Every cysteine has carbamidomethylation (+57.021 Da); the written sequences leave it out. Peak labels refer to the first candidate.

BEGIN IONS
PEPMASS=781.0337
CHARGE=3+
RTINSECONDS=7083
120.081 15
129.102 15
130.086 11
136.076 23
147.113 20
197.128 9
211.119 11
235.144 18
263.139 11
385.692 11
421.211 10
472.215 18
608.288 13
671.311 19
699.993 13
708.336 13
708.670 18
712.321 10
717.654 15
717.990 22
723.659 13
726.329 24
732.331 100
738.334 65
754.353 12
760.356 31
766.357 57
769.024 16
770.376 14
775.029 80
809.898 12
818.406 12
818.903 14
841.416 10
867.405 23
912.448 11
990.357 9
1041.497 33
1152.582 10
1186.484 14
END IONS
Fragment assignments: 147.113 y1 +K, 608.288 y6, 472.215 b4, 671.311 b6 +AQ, 770.376 b7 +V, 385.692 b7^2+, 841.416 b8 +A, 421.211 b8^2+, 912.448 b9 +A, 1041.497 b10 +E, 809.898 b15^2+, 867.405 b16^2+ +D, 129.102 y1-H2O, 130.086 y1-NH3, 211.119 b2-NH3, 775.029 parent-H2O^3+
Top candidate: AREDAQVAAEILEIADTTSGDK with a calcium ion in place of two protons (+37.947 Da) (unlocalised), 0.40; alternatively something else, 0.60

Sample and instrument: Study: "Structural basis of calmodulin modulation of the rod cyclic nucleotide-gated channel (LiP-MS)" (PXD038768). Material from Bos taurus was analysed. Sample details: material: rod outer segment membranes. Proteolysis: trypsin. Spectra were recorded on Orbitrap Exploris 480 using HCD fragmentation.